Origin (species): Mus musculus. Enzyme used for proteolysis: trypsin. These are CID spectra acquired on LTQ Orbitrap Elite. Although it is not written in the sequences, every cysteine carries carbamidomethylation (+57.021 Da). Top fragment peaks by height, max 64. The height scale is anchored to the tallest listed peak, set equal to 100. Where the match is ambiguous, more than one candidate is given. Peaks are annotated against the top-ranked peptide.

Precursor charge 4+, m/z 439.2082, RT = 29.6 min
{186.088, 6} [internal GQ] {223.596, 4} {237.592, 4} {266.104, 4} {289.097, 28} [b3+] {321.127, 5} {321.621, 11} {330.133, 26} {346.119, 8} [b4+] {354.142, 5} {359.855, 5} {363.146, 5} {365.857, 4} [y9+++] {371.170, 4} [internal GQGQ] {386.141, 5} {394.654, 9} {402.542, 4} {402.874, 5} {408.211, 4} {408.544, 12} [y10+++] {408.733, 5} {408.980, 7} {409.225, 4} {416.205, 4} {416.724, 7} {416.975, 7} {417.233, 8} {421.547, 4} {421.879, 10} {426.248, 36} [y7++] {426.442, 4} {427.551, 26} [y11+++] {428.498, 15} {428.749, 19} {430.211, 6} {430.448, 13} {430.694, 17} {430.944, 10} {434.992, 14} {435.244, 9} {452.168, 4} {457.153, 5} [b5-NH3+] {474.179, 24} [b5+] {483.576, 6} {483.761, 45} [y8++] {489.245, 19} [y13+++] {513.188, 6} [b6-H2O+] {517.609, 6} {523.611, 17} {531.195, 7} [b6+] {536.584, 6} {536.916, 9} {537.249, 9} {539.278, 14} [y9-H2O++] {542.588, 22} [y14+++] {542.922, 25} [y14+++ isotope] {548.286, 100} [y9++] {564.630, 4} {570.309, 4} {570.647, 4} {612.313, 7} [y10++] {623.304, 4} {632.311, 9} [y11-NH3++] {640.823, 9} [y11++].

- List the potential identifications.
  GACGQGQEDPNSLRHK (99%)

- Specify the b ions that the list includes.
  b3, b4, b5 and b6.